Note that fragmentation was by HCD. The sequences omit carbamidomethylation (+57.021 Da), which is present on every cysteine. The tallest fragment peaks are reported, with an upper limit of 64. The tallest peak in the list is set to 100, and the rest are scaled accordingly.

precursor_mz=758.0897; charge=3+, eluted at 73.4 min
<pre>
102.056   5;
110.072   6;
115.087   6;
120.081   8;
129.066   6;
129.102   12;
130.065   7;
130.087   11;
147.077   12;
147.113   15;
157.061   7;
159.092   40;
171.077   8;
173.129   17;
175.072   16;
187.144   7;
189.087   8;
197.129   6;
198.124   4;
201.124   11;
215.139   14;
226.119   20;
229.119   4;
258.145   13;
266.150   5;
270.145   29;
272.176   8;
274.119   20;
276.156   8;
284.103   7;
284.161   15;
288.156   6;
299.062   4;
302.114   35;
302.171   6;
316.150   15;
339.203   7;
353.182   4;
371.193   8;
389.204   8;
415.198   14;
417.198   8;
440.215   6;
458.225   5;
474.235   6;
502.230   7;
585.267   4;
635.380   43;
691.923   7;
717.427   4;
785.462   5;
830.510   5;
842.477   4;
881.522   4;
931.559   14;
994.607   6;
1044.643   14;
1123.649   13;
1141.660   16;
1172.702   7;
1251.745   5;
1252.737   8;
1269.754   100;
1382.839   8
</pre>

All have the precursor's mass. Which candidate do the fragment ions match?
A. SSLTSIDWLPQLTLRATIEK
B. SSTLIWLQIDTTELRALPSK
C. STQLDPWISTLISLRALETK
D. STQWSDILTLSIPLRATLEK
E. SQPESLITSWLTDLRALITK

Best fit: A
Ion matches (b and y): 15 for A, 3 for B, 4 for C, 5 for D and 1 for E.

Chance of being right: 99%
Assignments:
ion	m/z
y11	1269.754
y11++	635.380
W immonium	159.092
DW internal	302.114
b3-H2O	270.145
DW-CO internal	274.119
PQ internal	226.119
SL-CO internal	173.129
b2	175.072
SID internal	316.150
y1	147.113
SLT-H2O internal	284.161
y8	931.559
y9	1044.643
LT internal	215.139
IDW internal	415.198
y2-H2O	258.145
y1-H2O	129.102
a2	147.077
SL internal	201.124
y1-NH3	130.087
b4-H2O	371.193
b4	389.204
y11-NH3	1252.737
TSID internal	417.198
y12	1382.839
TS-H2O internal	171.077
y2	276.156
TS internal	189.087
LT-CO internal	187.144
y12++	691.923
SIDW internal	502.230
LPQ internal	339.203
y10	1172.702
b2-H2O	157.061
LT-H2O internal	197.129
b3	288.156
SLT internal	302.171
E immonium	102.056
y11-H2O	1251.745
y7	830.510
b5-H2O	458.225
PQ-CO internal	198.124
y14++	842.477
y6	717.427
ID internal	229.119